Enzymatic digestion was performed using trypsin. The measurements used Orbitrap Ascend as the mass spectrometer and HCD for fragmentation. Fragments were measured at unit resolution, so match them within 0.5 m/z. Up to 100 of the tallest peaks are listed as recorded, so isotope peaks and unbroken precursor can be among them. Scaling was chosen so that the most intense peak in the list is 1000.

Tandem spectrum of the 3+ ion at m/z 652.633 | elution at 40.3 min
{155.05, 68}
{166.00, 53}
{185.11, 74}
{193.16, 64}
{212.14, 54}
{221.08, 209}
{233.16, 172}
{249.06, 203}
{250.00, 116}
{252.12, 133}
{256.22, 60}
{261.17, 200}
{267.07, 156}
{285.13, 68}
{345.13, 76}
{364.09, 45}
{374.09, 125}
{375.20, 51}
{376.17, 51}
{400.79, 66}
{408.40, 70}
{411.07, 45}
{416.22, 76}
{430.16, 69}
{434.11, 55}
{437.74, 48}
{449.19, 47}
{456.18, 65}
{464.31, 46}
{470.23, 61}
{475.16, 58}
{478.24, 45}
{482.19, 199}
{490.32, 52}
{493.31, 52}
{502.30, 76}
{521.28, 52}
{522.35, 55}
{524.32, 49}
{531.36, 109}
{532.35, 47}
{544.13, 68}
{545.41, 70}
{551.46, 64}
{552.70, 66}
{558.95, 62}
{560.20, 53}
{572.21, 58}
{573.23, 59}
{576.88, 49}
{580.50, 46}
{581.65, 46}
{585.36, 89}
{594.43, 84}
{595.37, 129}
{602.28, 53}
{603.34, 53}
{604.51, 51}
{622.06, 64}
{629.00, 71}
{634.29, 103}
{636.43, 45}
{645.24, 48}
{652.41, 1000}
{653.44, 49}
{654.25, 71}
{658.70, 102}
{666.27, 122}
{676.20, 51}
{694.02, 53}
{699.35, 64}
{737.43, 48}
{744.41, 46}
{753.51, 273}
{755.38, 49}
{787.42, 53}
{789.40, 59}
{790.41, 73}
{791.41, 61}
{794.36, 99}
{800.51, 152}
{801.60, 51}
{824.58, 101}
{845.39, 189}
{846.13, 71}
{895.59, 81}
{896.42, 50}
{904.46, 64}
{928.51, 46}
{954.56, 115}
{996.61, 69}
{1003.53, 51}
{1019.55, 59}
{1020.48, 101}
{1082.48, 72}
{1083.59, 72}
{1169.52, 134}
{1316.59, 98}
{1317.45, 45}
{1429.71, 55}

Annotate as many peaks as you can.
y1+ = 185.11, b2-H2O+ = 249.06, b2+ = 267.07, y2+ = 345.13, b3+ = 364.09, b7++ = 437.74, y3+ = 482.19, b9++ = 581.65, y9++ = 585.36, y4+ = 595.37, y10++ = 658.70, y5+ = 666.27, b6+ = 787.42, y6+ = 794.36, y13++ = 845.39, y7+ = 954.56, y8+ = 1082.48, y9+ = 1169.52, y10+ = 1316.59, y10+ isotope = 1317.45, y11+ = 1429.71

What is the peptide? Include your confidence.
EHPYLFSQC[Carbamidomethyl]QAIHC[Carbamidomethyl]R[Label:13C(6)15N(4)] (confidence 99%)

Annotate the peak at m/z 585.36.
m/z 585.36, ion y9++, the last 9 residues (SQCQAIHCR), charge 2+.